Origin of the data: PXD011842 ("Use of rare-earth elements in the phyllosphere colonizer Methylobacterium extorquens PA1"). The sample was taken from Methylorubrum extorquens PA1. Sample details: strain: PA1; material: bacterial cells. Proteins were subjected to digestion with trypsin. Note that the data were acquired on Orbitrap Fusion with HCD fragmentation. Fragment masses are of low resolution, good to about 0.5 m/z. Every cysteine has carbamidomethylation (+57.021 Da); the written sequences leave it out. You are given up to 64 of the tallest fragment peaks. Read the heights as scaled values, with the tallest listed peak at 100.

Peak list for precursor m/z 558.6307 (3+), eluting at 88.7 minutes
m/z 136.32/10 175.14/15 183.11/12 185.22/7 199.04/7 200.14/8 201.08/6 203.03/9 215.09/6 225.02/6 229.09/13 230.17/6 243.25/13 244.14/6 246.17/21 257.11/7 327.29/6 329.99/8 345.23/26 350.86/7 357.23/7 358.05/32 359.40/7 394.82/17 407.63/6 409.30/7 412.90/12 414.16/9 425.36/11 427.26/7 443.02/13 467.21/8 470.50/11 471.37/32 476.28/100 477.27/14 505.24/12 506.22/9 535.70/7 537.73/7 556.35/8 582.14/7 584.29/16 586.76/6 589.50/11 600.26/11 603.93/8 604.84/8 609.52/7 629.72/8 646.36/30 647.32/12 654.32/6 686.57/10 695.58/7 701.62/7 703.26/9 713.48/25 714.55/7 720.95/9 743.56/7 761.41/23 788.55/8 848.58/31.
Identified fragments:
* 175.14 = y1+
* 229.09 = b2+
* 246.17 = y2+
* 327.29 = y3-H2O+
* 345.23 = y3+
* 358.05 = b3+
* 471.37 = b4+
* 476.28 = y4+
* 477.27 = y4+ iso1
* 556.35 = a5+
* 584.29 = b5+
* 589.50 = y5+
* 646.36 = y6+
* 647.32 = y6+ iso1
* 713.48 = b6+
* 714.55 = b6+ iso1
* 761.41 = y7+
* 848.58 = y8+
Plausible peptides:
1. LDEIIEISDGIMVAR (0.99)
Modified residues: none
Elemental formula: C72H124N18O25S
Theoretical neutral mass: 1672.8706 Da
Matched intensity: 52%
Bonds covered: 13 of 14
Protein match: Pyruvate kinase (pyk, A0A1S1P7P5)
Residues: 227-241
Residues the ladder does not order: L1-D2